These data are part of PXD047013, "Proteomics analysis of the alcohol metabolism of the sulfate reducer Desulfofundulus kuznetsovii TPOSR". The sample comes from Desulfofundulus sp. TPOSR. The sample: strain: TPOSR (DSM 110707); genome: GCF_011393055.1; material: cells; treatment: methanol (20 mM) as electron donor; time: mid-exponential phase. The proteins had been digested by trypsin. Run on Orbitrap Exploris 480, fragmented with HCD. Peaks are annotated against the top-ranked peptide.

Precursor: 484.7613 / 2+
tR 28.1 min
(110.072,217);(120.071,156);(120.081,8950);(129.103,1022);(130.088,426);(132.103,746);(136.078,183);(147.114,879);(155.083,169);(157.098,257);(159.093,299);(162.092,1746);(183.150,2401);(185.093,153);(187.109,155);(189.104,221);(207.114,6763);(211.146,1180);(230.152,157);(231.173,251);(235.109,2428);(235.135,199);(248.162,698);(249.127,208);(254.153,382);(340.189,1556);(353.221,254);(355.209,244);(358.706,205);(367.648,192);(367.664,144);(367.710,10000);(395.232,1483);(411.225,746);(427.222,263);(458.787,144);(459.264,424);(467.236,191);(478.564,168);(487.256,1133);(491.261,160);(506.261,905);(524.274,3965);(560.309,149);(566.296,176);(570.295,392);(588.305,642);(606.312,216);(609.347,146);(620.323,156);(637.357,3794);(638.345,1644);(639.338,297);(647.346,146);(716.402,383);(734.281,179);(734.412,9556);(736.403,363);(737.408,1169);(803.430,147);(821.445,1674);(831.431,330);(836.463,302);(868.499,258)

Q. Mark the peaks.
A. y1 +K at 147.11, y2 +T at 248.16, y3 +F at 395.23, y4 +E at 524.27, y5 +I at 637.36, y6 +P at 734.41, y6^2 at 367.71, y7 +S at 821.45, y7^2 at 411.23, b2 +FS at 235.11, y1-H2O at 129.10, y1-NH3 at 130.09, y2-H2O at 230.15, y4-H2O at 506.26, y6-H2O at 716.40, y6-H2O^2 at 358.71, y7-H2O at 803.43, a2 at 207.11, internal SP-CO at 157.10, internal PI-CO at 183.15, internal SP at 185.09, internal PI at 211.15, internal PIE at 340.19, internal SPIE at 427.22, internal PIEF at 487.26, internal PIEFT at 588.31, imm F at 120.08

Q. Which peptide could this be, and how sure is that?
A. FSPIEFTK - very strong

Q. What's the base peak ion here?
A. Ion y6^2 is the peak at m/z 367.710: the last 6 residues (PIEFTK), charge 2+.

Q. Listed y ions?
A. y1, y2, y3, y4, y5, y6 and y7.

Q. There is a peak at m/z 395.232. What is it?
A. At m/z 395.232: y3, corresponding to the last 3 residues (FTK), charge 1+.

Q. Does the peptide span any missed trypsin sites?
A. There are none.